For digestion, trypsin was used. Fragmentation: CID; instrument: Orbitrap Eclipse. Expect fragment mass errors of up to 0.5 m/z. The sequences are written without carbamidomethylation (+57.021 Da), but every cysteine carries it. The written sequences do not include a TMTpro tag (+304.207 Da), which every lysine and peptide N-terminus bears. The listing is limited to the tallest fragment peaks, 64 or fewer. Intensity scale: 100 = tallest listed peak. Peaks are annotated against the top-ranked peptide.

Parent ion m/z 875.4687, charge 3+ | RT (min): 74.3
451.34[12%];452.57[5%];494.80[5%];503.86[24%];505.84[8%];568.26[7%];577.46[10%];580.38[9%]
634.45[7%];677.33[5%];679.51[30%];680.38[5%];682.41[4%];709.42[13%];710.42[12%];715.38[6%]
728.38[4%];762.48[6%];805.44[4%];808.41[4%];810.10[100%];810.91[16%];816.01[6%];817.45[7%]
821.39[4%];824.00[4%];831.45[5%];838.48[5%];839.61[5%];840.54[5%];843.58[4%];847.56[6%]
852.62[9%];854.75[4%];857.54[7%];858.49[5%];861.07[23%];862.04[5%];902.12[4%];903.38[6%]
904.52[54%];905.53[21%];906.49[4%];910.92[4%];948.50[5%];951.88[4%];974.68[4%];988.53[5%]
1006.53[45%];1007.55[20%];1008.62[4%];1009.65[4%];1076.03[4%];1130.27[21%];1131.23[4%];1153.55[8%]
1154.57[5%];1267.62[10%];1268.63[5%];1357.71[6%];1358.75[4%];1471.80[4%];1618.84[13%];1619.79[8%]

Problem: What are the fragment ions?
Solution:
| m/z | ion |
|---|---|
| 810.10 | b11(2+) |
| 904.52 | b5 |
| 1006.53 | y6 |
| 679.51 | b9(2+) |
| 503.86 | y6(2+) |
| 861.07 | y12(2+) |
| 905.53 | b5 13C |
| 1007.55 | y6 13C |
| 709.42 | y3 |
| 1618.84 | b11 |
| 451.34 | y1 |
| 1267.62 | y8 |
| 577.46 | y7(2+) |
| 580.38 | y2 |
| 1619.79 | b11 13C |
| 1153.55 | y7 |
| 634.45 | y8(2+) |
| 1357.71 | b9 |
| 677.33 | b3 |
| 1268.63 | y8 13C |
| 988.53 | y6-H2O |
| 838.48 | y4 |
| 1154.57 | y7 13C |
| 821.39 | y4-NH3 |
| 805.44 | b4 |
| 974.68 | y14(2+) |
| 1358.75 | b9 13C |
| 1471.80 | b10 |

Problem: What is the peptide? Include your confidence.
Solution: MLQQVPENINFPAEEEK
Chance of being right: 99%

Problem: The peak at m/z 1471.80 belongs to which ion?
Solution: The signal at m/z 1471.80 is annotated b10: the first 10 residues (MLQQVPENIN), charge 1+.

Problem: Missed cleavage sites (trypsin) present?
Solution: No missed sites.

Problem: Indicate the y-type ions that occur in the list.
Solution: y1, y2, y3, y4, y6, y7, y8, y12 and y14.

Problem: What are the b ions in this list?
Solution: b3, b4, b5, b9, b10 and b11.